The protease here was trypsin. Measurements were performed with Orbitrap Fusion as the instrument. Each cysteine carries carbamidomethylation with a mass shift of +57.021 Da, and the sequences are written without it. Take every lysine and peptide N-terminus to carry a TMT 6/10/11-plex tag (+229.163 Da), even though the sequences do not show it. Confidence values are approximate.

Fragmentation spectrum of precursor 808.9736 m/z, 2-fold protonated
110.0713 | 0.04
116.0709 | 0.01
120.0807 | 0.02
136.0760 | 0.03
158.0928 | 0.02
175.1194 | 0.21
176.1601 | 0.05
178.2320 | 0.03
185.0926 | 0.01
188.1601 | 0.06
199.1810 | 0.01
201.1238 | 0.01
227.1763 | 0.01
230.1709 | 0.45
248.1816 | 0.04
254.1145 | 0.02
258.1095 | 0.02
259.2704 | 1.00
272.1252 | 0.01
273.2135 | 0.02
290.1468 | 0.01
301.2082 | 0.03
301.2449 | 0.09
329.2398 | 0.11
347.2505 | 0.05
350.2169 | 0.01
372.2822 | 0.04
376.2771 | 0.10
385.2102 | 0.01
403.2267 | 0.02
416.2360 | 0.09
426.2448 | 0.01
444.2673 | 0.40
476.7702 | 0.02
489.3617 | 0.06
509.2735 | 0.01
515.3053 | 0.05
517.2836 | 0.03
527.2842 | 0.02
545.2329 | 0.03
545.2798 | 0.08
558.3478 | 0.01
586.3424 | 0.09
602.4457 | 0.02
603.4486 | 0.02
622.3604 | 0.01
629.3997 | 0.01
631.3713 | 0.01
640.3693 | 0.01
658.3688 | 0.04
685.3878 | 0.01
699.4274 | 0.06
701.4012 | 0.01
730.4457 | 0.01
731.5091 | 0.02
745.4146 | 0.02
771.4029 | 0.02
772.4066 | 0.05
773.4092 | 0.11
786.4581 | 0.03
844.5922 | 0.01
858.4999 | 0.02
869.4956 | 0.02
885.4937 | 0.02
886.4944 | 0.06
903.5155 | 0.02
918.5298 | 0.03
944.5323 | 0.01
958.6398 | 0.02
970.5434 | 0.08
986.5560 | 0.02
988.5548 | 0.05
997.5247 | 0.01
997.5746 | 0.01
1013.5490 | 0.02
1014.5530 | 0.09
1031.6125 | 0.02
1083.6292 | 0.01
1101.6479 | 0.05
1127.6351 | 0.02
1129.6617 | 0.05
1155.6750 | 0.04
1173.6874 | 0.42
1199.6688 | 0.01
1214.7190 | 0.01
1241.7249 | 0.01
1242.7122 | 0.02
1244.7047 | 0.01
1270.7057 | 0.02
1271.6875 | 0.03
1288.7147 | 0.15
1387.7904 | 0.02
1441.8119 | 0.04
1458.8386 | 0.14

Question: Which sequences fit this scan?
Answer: VN(deam)AAISTTLLLDR - secure, 99%

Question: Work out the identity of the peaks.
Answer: 175.1194: y1+ +R | 290.1468: y2+ +D | 403.2267: y3+ +L | 629.3997: y5+ +LL | 730.4457: y6+ +T | 918.5298: y8+ +ST | 1031.6125: y9+ +I | 1173.6874: y11+ +AA | 1288.7147: y12+ +N(deam) | 329.2398: b1+ +V | 444.2673: b2+ +N(deam) | 515.3053: b3+ +A | 586.3424: b4+ +A | 699.4274: b5+ +I | 786.4581: b6+ +S | 988.5548: b8+ +TT | 1101.6479: b9+ +L | 1214.7190: b10+ +L | 158.0928: y1-NH3+ | 1155.6750: y11-H2O+ | 1270.7057: y12-H2O+ | 1271.6875: y12-NH3+ | 869.4956: b7-H2O+ | 970.5434: b8-H2O+ | 1083.6292: b9-H2O+ | 301.2449: a1+ | 558.3478: a4+ | 258.1095: int(N(deam)AA) | 230.1709: tag ion